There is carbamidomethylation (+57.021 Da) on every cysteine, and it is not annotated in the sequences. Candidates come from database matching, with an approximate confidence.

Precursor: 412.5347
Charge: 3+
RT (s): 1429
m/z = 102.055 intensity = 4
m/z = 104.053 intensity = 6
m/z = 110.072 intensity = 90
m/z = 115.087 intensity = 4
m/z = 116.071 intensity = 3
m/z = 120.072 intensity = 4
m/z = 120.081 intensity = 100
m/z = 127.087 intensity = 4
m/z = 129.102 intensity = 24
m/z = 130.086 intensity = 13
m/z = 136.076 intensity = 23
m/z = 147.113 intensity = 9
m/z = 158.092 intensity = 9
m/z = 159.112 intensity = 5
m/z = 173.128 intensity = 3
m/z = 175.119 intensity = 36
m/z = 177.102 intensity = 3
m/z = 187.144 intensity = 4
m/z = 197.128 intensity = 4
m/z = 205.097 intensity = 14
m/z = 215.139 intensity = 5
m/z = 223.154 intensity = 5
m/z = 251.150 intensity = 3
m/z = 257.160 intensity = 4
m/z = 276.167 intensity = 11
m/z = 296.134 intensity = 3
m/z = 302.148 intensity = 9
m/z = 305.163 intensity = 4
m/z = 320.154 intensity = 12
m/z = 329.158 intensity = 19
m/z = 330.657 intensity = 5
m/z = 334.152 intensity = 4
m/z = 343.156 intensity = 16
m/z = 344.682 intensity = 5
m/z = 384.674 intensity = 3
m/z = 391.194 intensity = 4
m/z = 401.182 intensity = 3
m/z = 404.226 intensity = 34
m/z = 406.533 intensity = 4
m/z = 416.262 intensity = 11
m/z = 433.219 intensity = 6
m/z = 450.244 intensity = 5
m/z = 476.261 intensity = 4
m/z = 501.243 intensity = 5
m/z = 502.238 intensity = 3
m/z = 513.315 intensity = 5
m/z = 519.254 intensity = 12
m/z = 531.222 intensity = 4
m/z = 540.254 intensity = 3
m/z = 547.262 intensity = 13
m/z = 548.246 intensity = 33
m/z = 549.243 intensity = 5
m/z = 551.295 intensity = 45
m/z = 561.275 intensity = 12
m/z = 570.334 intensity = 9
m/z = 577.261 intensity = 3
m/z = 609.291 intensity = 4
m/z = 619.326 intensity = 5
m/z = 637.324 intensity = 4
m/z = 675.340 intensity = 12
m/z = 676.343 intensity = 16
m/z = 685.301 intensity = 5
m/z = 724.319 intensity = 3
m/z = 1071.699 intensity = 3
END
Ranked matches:
#1 RFEN[Deamidated]HFQTR (confidence 0.98)
Molecular formula: C54H78N18O16; Precursor error: -1.7 ppm; Share of listed intensity explained: 55%; Cleavages seen: 7 of 8; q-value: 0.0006
Labelled peaks: imm E (102.055) | imm H (110.072) | imm F (120.081) | y1-NH3 (158.092) | y1 (175.119) | y2 (276.167) | b5-H2O²⁺ (334.152) | b5²⁺ (343.156) | y5²⁺ (344.682) | y3 (404.226) | precursor-H2O³⁺ (406.533) | b3 (433.219) | b4-NH3 (531.222) | y8²⁺ (540.254) | b4 (548.246) | y4 (551.295) | b5 (685.301)

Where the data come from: This one is from Homo sapiens. Sample conditions: material: tumor tissue; clinical group: adamantinomatous craniopharyngioma. Proteolysis was carried out with trypsin. Note that the data were acquired on Q Exactive Plus with HCD fragmentation.